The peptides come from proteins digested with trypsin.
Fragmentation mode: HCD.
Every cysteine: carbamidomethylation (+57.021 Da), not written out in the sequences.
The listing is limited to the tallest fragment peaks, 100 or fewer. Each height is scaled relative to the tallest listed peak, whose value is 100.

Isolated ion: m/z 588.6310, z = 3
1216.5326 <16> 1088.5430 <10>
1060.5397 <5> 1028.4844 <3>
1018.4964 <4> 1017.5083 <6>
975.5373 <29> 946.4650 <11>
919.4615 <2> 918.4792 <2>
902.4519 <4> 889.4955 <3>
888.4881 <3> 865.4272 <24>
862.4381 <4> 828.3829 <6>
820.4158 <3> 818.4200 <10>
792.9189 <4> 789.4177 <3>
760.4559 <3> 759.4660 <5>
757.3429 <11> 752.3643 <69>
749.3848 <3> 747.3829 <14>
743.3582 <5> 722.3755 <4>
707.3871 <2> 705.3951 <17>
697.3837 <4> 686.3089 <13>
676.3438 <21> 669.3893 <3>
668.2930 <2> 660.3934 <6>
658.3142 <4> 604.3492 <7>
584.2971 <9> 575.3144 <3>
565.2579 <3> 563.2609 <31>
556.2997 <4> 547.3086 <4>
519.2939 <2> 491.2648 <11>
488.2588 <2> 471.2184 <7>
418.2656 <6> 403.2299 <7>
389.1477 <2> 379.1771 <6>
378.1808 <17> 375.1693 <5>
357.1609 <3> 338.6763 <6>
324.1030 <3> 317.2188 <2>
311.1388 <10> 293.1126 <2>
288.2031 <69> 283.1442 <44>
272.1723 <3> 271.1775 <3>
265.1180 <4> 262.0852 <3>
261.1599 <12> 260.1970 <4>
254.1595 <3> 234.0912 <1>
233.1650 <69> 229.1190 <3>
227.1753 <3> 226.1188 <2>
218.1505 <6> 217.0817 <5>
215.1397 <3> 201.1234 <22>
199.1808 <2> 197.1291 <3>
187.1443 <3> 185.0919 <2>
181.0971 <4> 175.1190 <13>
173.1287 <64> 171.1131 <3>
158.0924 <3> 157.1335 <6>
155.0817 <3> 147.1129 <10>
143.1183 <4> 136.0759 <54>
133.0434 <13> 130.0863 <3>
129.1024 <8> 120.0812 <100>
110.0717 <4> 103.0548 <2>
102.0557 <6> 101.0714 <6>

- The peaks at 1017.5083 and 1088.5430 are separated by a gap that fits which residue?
  The gap equals 71.0347 and corresponds to alanine (A), which has a residue mass of 71.0371.

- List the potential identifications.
  - FIPRDSTEAAICDIR (99%)

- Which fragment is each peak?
  102.0557 -> immonium E, 120.0812 -> immonium F, 133.0434 -> immonium C(cam), 158.0924 -> y1-NH3, 175.1190 -> y1, 201.1234 -> internal DI-CO, 229.1190 -> internal DI, 233.1650 -> a2, 254.1595 -> internal PR, 261.1599 -> b2, 271.1775 -> y2-NH3, 288.2031 -> y2, 338.6763 -> y5 2+, 389.1477 -> internal ICD, 403.2299 -> y3, 563.2609 -> y4, 676.3438 -> y5, 686.3089 -> internal PRDSTE, 743.3582 -> y13-H2O 2+, 747.3829 -> y6, 752.3643 -> y13 2+, 818.4200 -> y7, 946.4650 -> b8, 1017.5083 -> b9, 1060.5397 -> a10, 1088.5430 -> b10

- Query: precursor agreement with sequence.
  The error is +2.2 ppm, given a calculated m/z of 588.6297.

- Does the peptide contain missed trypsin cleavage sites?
  1 found, after R4.

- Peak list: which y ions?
  y1, y2, y3, y4, y5, y6, y7 and y13.

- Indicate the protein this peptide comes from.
  Multivesicular body subunit 12B (MVB12B, Q9H7P6, Homo sapiens), residues 150 to 164 (shared; other genes: 1).